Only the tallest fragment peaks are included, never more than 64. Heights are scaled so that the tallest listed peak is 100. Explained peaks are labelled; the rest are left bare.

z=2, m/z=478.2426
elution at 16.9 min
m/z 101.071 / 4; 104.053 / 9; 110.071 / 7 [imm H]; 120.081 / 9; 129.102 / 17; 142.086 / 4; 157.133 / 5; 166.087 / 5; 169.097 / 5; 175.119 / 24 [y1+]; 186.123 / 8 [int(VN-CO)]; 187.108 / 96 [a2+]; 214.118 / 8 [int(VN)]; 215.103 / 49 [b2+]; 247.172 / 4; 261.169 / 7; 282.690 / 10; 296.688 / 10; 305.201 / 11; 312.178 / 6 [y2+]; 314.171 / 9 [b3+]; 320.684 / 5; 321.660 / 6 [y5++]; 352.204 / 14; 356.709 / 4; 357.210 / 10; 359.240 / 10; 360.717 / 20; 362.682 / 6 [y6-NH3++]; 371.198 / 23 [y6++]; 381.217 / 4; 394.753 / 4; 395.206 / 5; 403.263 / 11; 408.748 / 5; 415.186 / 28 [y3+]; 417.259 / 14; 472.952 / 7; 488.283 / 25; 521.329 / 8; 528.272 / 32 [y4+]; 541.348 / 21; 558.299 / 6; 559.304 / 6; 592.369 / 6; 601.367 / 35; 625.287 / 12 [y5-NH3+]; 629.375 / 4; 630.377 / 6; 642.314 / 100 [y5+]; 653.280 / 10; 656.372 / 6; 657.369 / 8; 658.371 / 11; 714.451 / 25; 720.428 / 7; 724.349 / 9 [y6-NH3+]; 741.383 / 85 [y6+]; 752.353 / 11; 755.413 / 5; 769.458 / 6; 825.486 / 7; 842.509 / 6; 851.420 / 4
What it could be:
1. DVVNLCHR	very strong, 99%
Modified residues: none; Chemical formula: C39H66N14O12S; Monoisotopic mass: 954.4705 Da; Error: +0.1 ppm; Share of listed intensity explained: 54%; Bond coverage: 6 of 7; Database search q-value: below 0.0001; Species: Akkermansia muciniphila
Further peaks fit a co-eluting peptide: KRVHAQLLEALR, charge 3, m/z 478.63; its peaks: 359.240: y3+ | 488.283: y4+ | 521.329: b4+ | 592.369: b5+ | 601.367: y5+ | 714.451: y6+ | 720.428: b6+ | 842.509: y7+

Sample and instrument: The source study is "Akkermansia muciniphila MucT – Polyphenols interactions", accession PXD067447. The material is from Akkermansia muciniphila ATCC BAA-835. Conditions of this sample: strain: MucT (ATCC BAA-835); material: cells; medium: basal medium; treatment: vehicle control; time: 21 h. The protease here was trypsin. Mass spectrometer Orbitrap Exploris 480, fragmentation HCD.